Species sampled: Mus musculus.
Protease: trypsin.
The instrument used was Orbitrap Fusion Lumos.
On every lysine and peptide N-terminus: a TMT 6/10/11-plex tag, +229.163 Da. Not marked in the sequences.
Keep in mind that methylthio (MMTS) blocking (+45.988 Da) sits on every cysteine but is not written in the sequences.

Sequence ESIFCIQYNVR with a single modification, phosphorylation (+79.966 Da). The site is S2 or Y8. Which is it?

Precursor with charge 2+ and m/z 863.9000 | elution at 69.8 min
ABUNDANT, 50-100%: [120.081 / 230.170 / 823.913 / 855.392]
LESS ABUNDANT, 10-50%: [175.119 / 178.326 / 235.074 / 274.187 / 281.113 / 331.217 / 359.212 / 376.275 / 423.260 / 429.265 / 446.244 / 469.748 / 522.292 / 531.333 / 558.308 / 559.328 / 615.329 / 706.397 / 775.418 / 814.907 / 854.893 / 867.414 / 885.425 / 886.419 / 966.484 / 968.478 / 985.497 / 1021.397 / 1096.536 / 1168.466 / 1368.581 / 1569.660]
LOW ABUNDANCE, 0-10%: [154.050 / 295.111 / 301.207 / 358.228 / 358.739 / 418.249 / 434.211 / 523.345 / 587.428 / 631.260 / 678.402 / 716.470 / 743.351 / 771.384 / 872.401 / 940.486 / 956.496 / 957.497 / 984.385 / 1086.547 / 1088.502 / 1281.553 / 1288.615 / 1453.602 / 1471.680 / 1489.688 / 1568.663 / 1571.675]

The evidence from b2+ at 446.244, b3+ at 559.328 and b4+ at 706.397 fits Y8 and not S2. It sits on Y8: ESIFCIQY(ph)NVR.

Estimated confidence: almost certain, 99%
Peaks accounted for:
- 175.119: y1+
- 274.187: y2+
- 631.260: y4+
- 872.401: y6+
- 1021.397: y7+
- 1168.466: y8+
- 1281.553: y9+
- 1368.581: y10+
- 359.212: b1+
- 446.244: b2+
- 559.328: b3+
- 706.397: b4+
- 855.392: b5+
- 968.478: b6+
- 1096.536: b7+
- 1453.602: b9+
- 331.217: a1+
- 418.249: a2+
- 531.333: a3+
- 678.402: a4+
- 940.486: a6+
- 814.907: prec-H3PO4++
- 854.893: prec-H2O++
- 120.081: immonium F
- 230.170: whole tag